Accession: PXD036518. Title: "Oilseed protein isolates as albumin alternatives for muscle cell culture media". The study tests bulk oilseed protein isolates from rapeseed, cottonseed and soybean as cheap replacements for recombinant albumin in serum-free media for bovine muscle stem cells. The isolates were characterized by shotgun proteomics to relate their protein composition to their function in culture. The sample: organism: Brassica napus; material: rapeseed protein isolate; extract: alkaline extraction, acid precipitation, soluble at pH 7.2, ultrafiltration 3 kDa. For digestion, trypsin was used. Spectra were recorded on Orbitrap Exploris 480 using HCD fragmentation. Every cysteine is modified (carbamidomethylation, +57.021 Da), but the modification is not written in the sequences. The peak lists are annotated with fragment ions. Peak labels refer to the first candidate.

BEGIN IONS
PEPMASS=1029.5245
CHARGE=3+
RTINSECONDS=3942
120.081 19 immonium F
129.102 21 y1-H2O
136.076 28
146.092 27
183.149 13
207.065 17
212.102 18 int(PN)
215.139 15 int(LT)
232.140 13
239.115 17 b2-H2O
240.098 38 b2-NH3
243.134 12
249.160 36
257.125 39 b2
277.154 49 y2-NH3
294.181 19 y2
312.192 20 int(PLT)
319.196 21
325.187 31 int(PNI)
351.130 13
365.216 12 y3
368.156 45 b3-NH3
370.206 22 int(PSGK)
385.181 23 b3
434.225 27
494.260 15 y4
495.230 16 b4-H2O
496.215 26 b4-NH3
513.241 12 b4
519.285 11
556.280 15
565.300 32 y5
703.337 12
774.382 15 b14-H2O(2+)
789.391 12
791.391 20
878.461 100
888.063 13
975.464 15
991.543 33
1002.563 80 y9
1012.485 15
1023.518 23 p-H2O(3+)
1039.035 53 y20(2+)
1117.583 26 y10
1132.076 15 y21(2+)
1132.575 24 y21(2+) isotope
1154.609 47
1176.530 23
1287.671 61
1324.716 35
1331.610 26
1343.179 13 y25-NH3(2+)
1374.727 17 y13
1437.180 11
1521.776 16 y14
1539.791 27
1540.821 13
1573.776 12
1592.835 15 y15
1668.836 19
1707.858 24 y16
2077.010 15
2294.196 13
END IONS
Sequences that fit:
1. QQQQPLTWPSGKN(+0.98)AFSGIDPNIIAEAFK (confidence 98%)
Calculated mass: 3085.5509 Da; Mass error: +0.2 ppm; Source protein: 11S globulin (BnaC08g43570D, A0A078FAN5); Order taken from the database: P5-T7, P9-K12, S16-I18, P20-I23, F27-K28